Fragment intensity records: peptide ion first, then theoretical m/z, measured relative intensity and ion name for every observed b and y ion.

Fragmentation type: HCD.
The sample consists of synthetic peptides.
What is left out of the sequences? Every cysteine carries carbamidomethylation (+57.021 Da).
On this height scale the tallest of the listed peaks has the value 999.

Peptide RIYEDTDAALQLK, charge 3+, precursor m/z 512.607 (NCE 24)
147.1128 97 y1
251.1734 33 y4(2+)
260.1969 131 y2
270.1924 121 b2
281.6528 33 b4(2+)
286.6920 60 y5(2+)
322.2105 116 y6(2+)
339.1663 69 b5(2+)
379.7240 42 y7(2+)
388.2554 155 y3
389.6901 153 b6(2+)
430.2478 44 y8(2+)
433.2558 263 b3
447.2036 122 b7(2+)
482.7222 160 b8(2+)
501.3395 915 y4
518.2407 57 b9(2+)
562.2984 357 b4
572.3766 999 y5
574.7828 13 b10(2+)
643.4138 743 y6
677.3253 790 b5
758.4407 521 y7
778.3730 253 b6
859.4883 44 y8
893.4000 615 b7
964.4371 194 b8
974.5153 20 y9
1035.4741 93 b9
1148.5582 11 b10
1276.6168 13 b11

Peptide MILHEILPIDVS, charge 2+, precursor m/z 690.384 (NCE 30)
106.0499 13 y1
205.1183 219 y2
245.1318 21 b2
320.1452 40 y3
358.2159 8 b3
369.2044 8 b6(2+)
425.7464 24 b7(2+)
433.2293 7 y4
474.2728 168 b8(2+)
495.2748 83 b4
530.2820 214 y5
530.8148 12 b9(2+)
588.3283 29 b10(2+)
624.3174 297 b5
643.3661 24 y6
737.4014 592 b6
850.4855 999 b7
947.5383 31 b8
1060.6223 63 b9
1175.6493 331 b10

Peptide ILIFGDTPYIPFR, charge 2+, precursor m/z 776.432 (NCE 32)
175.1190 67 y1
227.1754 999 b2
322.1874 11 y2
340.2595 162 b3
396.7238 29 y6(2+)
419.2401 494 y3
447.2476 17 y7(2+)
532.3242 57 y4
606.8060 5 y10(2+)
659.3763 9 b6
695.3875 35 y5
760.4240 16 b7
792.4403 612 y6
857.4767 4 b8
893.4880 548 y7
1008.5149 152 y8
1020.5400 14 b9
1065.5364 617 y9
1212.6047 859 y10
1325.6888 297 y11
1438.7729 31 y12

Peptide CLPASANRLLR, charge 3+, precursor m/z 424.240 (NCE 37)
175.1190 513 y1
274.1220 46 b2
288.2030 252 y2
371.7378 30 y6(2+)
401.2871 40 y3
415.2538 123 y7(2+)
450.7723 266 y8(2+)
499.2987 999 y9(2+)
555.8408 20 y10(2+)
557.3882 10 y4
829.5002 17 y7
900.5374 11 y8

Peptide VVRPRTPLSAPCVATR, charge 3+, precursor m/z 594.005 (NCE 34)
175.1190 724 y1
199.1441 109 b2
276.1666 65 y2
304.7032 242 b5(2+)
347.2037 107 y3
352.1814 693 y6(2+)
446.2722 211 y4
503.8115 122 b9(2+)
536.2844 99 y10(2+)
539.3300 295 b10(2+)
586.8082 51 y11(2+)
606.3028 268 y5
667.8717 274 b12(2+)
703.3556 999 y6
713.3852 558 y13(2+)
717.4059 273 b13(2+)
752.9245 277 b14(2+)
774.3927 271 y7
803.4483 181 b15(2+)
861.4247 450 y8
974.5088 89 y9
1071.5615 301 y10

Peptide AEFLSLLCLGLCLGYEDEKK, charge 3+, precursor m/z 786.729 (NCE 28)
147.1128 91 y1
201.0870 508 b2
348.1554 488 b3
461.2395 97 b4
548.2715 52 b5
656.3161 57 y11(2+)
712.8582 62 y12(2+)
792.8735 306 y13(2+)
849.4155 440 y14(2+)
868.4047 140 y7
905.9575 304 y15(2+)
949.4735 999 y16(2+)
981.4888 99 y8
1006.0156 472 y17(2+)
1079.5498 481 y18(2+)
1141.5194 95 y9
1311.6249 113 y11

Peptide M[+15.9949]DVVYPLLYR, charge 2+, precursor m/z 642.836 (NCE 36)
175.1190 207 y1
263.0696 722 b2
331.2052 35 y5(2+)
338.1823 67 y2
362.1380 999 b3
412.7369 18 y6(2+)
451.2664 67 y3
461.2065 74 b4
564.3504 59 y4
661.4032 859 y5
824.4665 925 y6
923.5349 995 y7
1022.6033 265 y8
1137.6302 112 y9

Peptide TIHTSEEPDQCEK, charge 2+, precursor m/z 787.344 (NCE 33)
147.1128 85 y1
215.1390 50 b2
276.1554 61 y2
352.1979 561 b3
436.1860 158 y3
453.2456 141 b4
540.2776 29 b5
564.2446 173 y4
669.3203 28 b6
680.2777 999 y11(2+)
736.8198 34 y12(2+)
776.3243 452 y6
798.3629 142 b7
905.3669 126 y7
1010.4425 53 b9
1034.4095 96 y8
1121.4415 378 y9
1138.5011 43 b10
1222.4893 480 y10
1359.5481 106 y11

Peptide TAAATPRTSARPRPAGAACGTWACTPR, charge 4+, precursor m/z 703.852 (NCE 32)
173.0921 557 b2
175.1190 118 y1
244.1292 202 b3
267.1287 29 y4(2+)
272.1717 217 y2
315.1663 57 b4
373.2194 154 y3
395.6869 123 y6(2+)
533.2501 555 y4
542.7965 146 b11(2+)
545.3009 39 b17(3+)
568.9799 133 b18(3+)
590.2553 32 y10(2+)
604.2872 999 y5
622.3235 407 b19(3+)
641.3306 231 b20(3+)
669.3679 209 b7
675.0132 663 b21(3+)
737.0396 405 b22(3+)
760.7187 297 b23(3+)
790.3665 653 y6
814.0622 140 b24(3+)
833.4133 177 y23(3+)
847.7448 168 b25(3+)
852.9662 63 b18(2+)
857.0923 105 y24(3+)
857.4476 137 b9
864.9065 186 y16(2+)
880.7713 262 y25(3+)
891.4141 141 y7
904.4504 121 y26(3+)
948.4356 265 y8
961.4923 119 b20(2+)

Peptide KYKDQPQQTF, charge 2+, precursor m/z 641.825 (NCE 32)
166.0863 721 y1
267.1339 999 y2
292.1656 317 b2
380.7030 48 b6(2+)
395.1925 256 y3
420.2605 246 b3
444.7323 296 b7(2+)
508.7616 299 b8(2+)
535.2875 346 b4
559.2855 286 b9(2+)
620.3038 745 y5
663.3461 824 b5
748.3624 93 y6
760.3988 188 b6
888.4574 858 b7
991.4843 297 y8
1016.5160 667 b8
1117.5636 71 b9
1154.5476 297 y9

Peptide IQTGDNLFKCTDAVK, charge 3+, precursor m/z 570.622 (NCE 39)
147.1128 999 y1
242.1499 390 b2
246.1812 335 y2
317.2183 384 y3
343.1976 23 b3
411.2129 74 y7(2+)
432.2453 174 y4
484.7471 91 y8(2+)
533.2930 244 y5
541.2892 37 y9(2+)
598.3106 98 y10(2+)
629.2889 40 b6
655.8241 31 y11(2+)
684.3348 110 y12(2+)
693.3236 643 y6
734.8586 111 y13(2+)
821.4186 508 y7
968.4870 490 y8
1081.5710 102 y9
1195.6140 46 y10
1367.6624 35 y12

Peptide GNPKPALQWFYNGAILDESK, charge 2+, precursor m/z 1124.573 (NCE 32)
147.1128 159 y1
172.0717 236 b2
234.1448 429 y2
269.1244 153 b3
363.1874 289 y3
478.2144 536 y4
494.2722 82 b5
565.3093 92 b6
591.2985 660 y5
678.3933 62 b7
704.3825 272 y6
737.3673 82 b13(2+)
775.4196 112 y7
806.4519 110 b8
832.4411 345 y8
926.4674 215 y16(2+)
946.4840 371 y9
990.5149 94 y17(2+)
992.5312 97 b9
1039.0413 317 y18(2+)
1096.0627 57 y19(2+)
1109.5474 448 y10
1139.5996 103 b10
1256.6157 344 y11
1302.6630 82 b11
1442.6951 334 y12
1544.7645 72 b14
1570.7537 155 y13
1657.8485 69 b15
1683.8376 158 y14
1770.9326 69 b16
1851.9276 999 y16

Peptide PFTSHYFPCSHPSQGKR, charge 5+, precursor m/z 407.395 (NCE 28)
175.1190 239 y1
224.7978 35 y6(3+)
245.1284 58 b2
285.6372 130 b5(2+)
288.1666 37 y5(2+)
303.2139 37 y2
336.6930 670 y6(2+)
360.2354 94 y3
367.1689 123 b6(2+)
385.1892 548 y10(3+)
405.2225 138 y7(2+)
434.2120 90 y11(3+)
440.7030 65 b7(2+)
448.7385 57 y8(2+)
488.2939 95 y4
528.7538 265 y9(2+)
534.2527 200 y13(3+)
563.2634 186 y14(3+)
570.2671 206 b5
575.3260 185 y5
577.2802 999 y10(2+)
596.9460 245 y15(3+)
650.8144 122 y11(2+)
672.3787 430 y6
732.3461 88 y12(2+)
733.3304 100 b6
809.4377 46 y7
880.3988 49 b7
896.4697 46 y8

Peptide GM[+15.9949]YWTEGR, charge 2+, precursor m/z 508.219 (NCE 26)
175.1190 14 y1
205.0641 408 b2
232.1404 92 y2
361.1830 87 y3
368.1275 149 b3
406.1903 40 y6(2+)
462.2307 432 y4
479.7080 37 y7(2+)
554.2068 34 b4
648.3100 501 y5
655.2545 11 b5
811.3734 999 y6